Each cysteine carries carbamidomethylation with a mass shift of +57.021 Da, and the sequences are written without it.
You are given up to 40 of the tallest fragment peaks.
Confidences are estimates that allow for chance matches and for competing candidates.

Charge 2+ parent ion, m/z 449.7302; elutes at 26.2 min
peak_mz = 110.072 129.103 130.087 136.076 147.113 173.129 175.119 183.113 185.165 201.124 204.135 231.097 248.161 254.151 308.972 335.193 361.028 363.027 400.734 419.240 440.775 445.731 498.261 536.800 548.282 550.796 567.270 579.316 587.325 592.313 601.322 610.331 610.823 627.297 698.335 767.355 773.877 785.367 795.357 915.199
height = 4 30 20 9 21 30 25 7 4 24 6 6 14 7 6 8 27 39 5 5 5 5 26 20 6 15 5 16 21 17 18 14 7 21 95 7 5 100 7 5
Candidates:
#1 LSAEYSTK (prob. 0.99)
Theoretical neutral mass: 897.4444 Da
Mass error: +1.7 ppm
Share of listed intensity explained: 59%
Protein match: Signal peptidase complex subunit 3 (SPCS3, P61009)
Residues: 89-96
Protein's organism: Homo sapiens
Observed mass: 897.446 Da
Assignments: 785.37 y7, 698.34 y6, 129.10 y1-H2O, 173.13 a2, 498.26 y4, 201.12 b2, 627.30 y5, 147.11 y1, 130.09 y1-NH3, 248.16 y2, 136.08 imm Y, 335.19 y3, 183.11 b2-H2O, 254.15 b3-H2O, 767.36 y7-H2O

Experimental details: Sample: Homo sapiens. Fragmented by HCD.